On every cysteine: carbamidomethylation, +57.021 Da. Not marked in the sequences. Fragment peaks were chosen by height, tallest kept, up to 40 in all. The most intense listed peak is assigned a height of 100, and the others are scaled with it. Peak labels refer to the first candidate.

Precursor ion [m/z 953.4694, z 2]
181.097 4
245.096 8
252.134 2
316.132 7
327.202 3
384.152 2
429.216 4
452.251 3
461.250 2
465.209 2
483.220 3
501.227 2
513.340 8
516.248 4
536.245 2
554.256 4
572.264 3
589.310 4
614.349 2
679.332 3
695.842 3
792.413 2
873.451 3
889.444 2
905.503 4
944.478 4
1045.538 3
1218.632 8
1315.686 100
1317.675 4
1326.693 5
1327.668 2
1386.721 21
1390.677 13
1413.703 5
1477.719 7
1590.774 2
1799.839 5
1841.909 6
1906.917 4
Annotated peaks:
y13: 1390.677
b2: 245.096
b3: 316.132
y14: 1477.719
y14-CH4SO: 1413.703
b5: 516.248
y5: 589.310
b4: 429.216
b2-CH4SO: 181.097
y9: 944.478
y10: 1045.538
y13++: 695.842
b5-CH4SO: 452.251
y8: 873.451
y3: 461.250
b3-CH4SO: 252.134
y15: 1590.774
Putative IDs:
1) M[+15.9949]PALSPTM[+15.9949]TAGNIGAWQK (prob. 0.90)
Elemental formula: C82H132N22O26S2
Theoretical neutral mass: 1904.9125 Da
Matched intensity: 28%
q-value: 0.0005
From protein: Acetyltransferase component of pyruvate dehydrogenase complex (SMACR_09047, A0A8S8ZK53)
Protein's organism: Sordaria macrospora
Order not shown by the fragments: M1-P2, P6-M8, G11-I13, G14-A15, W16-K18

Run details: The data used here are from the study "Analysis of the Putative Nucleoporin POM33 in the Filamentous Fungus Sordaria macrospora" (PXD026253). The sample was prepared from Sordaria macrospora. The sample: material: mycelium; medium: biomalt maize medium (BMM), liquid; time: 3 days growth; extract: anti-TagRFP-T pulldown, in-gel tryptic digest. Proteins were proteolysed with trypsin. For these measurements the instrument was Q Exactive HF. Multiply charged fragments may be listed at their singly charged m/z, since the data were charge-deconvoluted.